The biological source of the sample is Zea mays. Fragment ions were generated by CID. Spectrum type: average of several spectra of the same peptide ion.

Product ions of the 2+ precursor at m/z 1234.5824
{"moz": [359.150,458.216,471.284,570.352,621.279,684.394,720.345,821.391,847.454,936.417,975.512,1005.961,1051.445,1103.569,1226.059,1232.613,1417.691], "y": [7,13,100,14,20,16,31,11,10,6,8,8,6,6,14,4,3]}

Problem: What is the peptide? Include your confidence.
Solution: GSDVVYVTDDGQEQQYNVPQVK
Conf.: high, 99%

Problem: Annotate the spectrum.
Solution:
* 471.284 = y4
* 570.352 = y5
* 684.394 = y6
* 847.454 = y7
* 975.512 = y8
* 1103.569 = y9
* 1232.613 = y10
* 1417.691 = y12
* 1005.961 = y17²⁺
* 359.150 = b4
* 458.216 = b5
* 621.279 = b6
* 720.345 = b7
* 821.391 = b8
* 936.417 = b9
* 1051.445 = b10
* 1226.059 = precursor-NH3²⁺

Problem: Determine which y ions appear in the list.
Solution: y4, y5, y6, y7, y8, y9, y10, y12 and y17.